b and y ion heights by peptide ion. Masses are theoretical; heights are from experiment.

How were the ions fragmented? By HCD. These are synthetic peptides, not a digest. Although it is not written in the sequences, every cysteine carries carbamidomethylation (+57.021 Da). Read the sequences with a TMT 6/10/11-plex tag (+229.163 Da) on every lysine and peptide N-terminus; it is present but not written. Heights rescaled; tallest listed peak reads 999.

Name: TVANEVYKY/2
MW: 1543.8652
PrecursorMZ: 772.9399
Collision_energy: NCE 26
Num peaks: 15
331.218 350 b1
430.286 330 b2
501.323 260 b3
539.339 230 y2
615.366 140 b4
682.403 999 b8++
702.402 390 y3
744.409 390 b5
801.471 300 y4
843.477 330 b6
930.513 120 y5
1006.541 170 b7
1044.556 240 y6
1115.593 330 y7
1214.662 230 y8

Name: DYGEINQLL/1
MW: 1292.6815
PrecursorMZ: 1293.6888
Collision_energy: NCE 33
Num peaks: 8
345.197 300 b1
508.260 160 b2
565.282 150 b3
694.325 999 b4
807.409 450 b5
921.452 440 b6
1049.510 579 b7
1162.594 220 b8

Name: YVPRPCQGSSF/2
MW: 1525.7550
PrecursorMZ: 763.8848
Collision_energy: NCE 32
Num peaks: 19
166.086 120 y1
253.118 170 y2
393.234 869 b1
397.172 20 y4
492.302 969 b2
501.773 50 b6++
525.230 50 y5
565.803 100 b7++
594.313 110 b8++
637.829 300 b9++
681.345 430 b10++
745.456 140 b4
782.314 310 y7
938.415 30 y8
1035.468 999 y9
1130.598 30 b7
1134.536 509 y10
1187.619 40 b8
1274.651 50 b9

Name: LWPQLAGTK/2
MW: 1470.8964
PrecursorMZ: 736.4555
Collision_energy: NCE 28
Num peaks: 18
343.254 629 b1
376.276 90 y1
472.292 60 y7++
477.323 40 y2
529.334 999 b2
534.345 170 y3
565.332 210 y8++
605.382 150 y4
626.386 10 b3
718.466 100 y5
754.445 70 b4
846.525 40 y6
867.529 70 b5
938.566 80 b6
943.577 929 y7
995.588 20 b7
1096.635 30 b8
1129.657 270 y8

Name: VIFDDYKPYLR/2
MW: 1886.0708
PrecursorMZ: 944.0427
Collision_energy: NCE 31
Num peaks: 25
175.119 230 y1
288.203 40 y2
329.239 679 b1
442.323 380 b2
534.824 330 y6++
548.319 240 y4
589.391 130 b3
592.337 270 y7++
649.851 20 y8++
670.387 100 b7++
704.418 470 b4
723.385 20 y9++
779.927 90 y10++
800.445 70 b9++
819.445 789 b5
856.987 170 b10++
905.577 70 y5
982.508 60 b6
1068.640 999 y6
1183.667 569 y7
1298.694 160 y8
1339.766 170 b7
1445.763 320 y9
1558.847 400 y10
1712.966 100 b10

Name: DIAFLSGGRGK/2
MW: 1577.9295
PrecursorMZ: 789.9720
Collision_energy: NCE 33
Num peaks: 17
345.197 240 b1
376.276 50 y1
433.297 40 y2
458.281 90 b2
525.817 10 y8++
529.318 100 b3
561.335 10 y9++
617.877 130 y10++
676.387 70 b4
703.441 20 y5
789.471 190 b5
790.473 999 y6
876.503 10 b6
903.557 30 y7
1050.626 40 y8
1121.663 50 y9
1234.747 50 y10

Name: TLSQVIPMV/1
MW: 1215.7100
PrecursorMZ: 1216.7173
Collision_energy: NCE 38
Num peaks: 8
249.127 20 y2
331.218 200 b1
346.180 40 y3
444.302 170 b2
531.334 300 b3
659.393 999 b4
758.461 519 b5
871.545 100 b6